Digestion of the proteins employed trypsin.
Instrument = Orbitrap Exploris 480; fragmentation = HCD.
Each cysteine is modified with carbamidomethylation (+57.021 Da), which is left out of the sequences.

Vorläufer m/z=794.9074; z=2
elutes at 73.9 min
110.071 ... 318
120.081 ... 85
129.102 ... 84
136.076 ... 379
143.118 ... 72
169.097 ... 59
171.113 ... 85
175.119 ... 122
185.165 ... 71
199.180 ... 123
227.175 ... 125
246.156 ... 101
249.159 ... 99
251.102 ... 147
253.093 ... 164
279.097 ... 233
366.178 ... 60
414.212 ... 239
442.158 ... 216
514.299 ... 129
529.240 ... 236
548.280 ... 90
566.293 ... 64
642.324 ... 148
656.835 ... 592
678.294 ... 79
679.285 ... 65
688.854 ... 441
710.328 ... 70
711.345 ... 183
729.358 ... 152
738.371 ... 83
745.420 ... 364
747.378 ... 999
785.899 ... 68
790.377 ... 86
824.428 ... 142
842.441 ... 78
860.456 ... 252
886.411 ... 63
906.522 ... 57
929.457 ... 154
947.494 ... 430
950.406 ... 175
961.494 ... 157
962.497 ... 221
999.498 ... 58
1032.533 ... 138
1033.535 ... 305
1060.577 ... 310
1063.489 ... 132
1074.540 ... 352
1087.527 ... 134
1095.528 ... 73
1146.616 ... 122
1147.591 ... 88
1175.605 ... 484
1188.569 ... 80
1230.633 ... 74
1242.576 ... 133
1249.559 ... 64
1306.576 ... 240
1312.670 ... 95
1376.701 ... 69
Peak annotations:
175.119	y1
246.156	y2
747.378	y7
860.456	y8
947.494	y9
1060.577	y10
1175.605	y11
1312.670	y12
656.835	y12++
738.371	y13++
414.212	b3
529.240	b4
642.324	b5
729.358	b6
842.441	b7
711.345	b6-H2O
824.428	b7-H2O
249.159	a2
785.899	precursor-H2O++
253.093	internal HD
366.178	internal HDL
110.071	imm H
120.081	imm F
136.076	imm Y
Assignment: IYHDLSIPGFAEAR
Est. probability: 99%
Chemical formula: C73H109N19O21
Calculated monoisotopic mass: 1587.8045 Da
Backbone bonds with an ion: 9 of 13
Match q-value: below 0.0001
Neutral mass: 1587.800 Da
Likely interfering peptide: GLIGGELCEM(ox)PLER (2+, m/z 795.38): b2 171.113, y4 514.299, y6 790.377, y7 950.406, y8 1063.489, y10 1249.559, y11 1306.576